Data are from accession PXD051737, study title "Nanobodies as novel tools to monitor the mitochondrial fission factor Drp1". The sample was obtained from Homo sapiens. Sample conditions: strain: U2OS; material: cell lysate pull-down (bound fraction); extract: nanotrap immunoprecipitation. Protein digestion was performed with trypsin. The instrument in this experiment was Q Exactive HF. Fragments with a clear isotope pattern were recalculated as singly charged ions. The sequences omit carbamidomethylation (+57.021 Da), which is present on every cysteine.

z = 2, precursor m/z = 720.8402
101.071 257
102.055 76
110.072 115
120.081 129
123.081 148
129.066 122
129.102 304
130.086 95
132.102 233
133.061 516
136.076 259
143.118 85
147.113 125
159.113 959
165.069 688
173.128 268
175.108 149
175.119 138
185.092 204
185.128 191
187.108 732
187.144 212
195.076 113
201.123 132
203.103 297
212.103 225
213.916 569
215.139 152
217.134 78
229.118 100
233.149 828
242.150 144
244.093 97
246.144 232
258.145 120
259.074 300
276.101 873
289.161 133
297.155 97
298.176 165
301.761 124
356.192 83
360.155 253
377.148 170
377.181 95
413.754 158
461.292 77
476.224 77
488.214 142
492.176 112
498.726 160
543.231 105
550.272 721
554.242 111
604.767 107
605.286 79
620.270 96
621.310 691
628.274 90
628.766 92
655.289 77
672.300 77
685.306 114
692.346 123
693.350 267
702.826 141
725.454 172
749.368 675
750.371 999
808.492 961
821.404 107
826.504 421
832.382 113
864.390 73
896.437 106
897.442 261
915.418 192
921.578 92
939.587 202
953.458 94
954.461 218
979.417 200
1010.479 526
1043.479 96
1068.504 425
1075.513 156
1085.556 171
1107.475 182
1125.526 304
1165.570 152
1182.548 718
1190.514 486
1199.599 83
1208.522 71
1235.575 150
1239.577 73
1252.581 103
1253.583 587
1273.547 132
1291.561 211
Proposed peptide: M(+15.99)QTDKPFDQTTI (firm)
PTMs: oxidation on M1; Precursor mass error: +3.9 ppm; Matched intensity: 22%; Backbone bonds with an ion: 9 of 11; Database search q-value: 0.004; Measured neutral mass: 1439.666 Da; Termini: one end was not made by the enzyme; Order not fixed by the main ion series: M1-Q2, P6-F7
Matched peaks:
276.10,b2
233.15,y2
1190.51,b10-H2O
259.07,b2-NH3
101.07,Q immonium
132.10,y1
212.10,b2-CH4SO
1291.56,b11-H2O
979.42,b8
915.42,b8-CH4SO
1107.48,b9
377.15,b3
215.14,y2-H2O
1165.57,y10
120.08,F immonium
492.18,b4
554.24,b9^2
821.40,y7
604.77,b10^2
1043.48,b9-CH4SO
620.27,b5
655.29,b11^2
864.39,b7
1208.52,b10